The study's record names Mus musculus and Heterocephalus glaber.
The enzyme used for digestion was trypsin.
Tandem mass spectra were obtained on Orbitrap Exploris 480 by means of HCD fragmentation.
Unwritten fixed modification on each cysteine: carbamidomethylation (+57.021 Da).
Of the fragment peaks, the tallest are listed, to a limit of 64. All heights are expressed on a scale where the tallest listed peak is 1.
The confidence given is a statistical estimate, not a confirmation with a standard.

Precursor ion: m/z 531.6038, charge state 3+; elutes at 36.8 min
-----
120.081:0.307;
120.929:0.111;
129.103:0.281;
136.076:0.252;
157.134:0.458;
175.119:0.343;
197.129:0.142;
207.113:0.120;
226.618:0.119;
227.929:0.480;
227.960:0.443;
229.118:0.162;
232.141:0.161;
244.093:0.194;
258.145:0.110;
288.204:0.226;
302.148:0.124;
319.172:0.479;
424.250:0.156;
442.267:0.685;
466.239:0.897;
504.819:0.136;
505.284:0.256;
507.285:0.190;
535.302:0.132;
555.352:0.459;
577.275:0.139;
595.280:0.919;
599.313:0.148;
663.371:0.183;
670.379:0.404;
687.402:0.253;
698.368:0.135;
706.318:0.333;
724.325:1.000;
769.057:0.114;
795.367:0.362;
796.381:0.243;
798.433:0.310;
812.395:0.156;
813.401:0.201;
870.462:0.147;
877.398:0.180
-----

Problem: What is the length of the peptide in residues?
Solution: It contains 14 residues.

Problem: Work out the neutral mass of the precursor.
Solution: The m/z less the proton mass (1.00728), all multiplied by 3, is 1591.790 Da.

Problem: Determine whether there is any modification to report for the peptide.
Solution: No, none to report.

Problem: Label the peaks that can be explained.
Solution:
mz,ion
175.12,y1 +R
232.14,y2 +G
319.17,y3 +S
466.24,y4 +F
595.28,y5 +E
724.33,y6 +E
795.37,y7 +A
258.15,b2 +KE
442.27,b4 +AL
555.35,b5 +I
670.38,b6 +D
798.43,b7 +Q
302.15,y3-NH3
577.28,y5-H2O
706.32,y6-H2O
424.25,b4-H2O
229.12,int ID
244.09,int DQ
120.08,imm F

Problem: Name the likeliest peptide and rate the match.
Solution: KEALIDQAEEFSGR
Chance of being right: 0.99
Competing matches: nothing close

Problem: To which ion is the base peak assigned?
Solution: The peak at m/z 724.325 is assigned to y6, which represents the last 6 residues (EEFSGR), charge 1+.

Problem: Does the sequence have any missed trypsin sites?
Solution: 1; cleavage was missed after K1.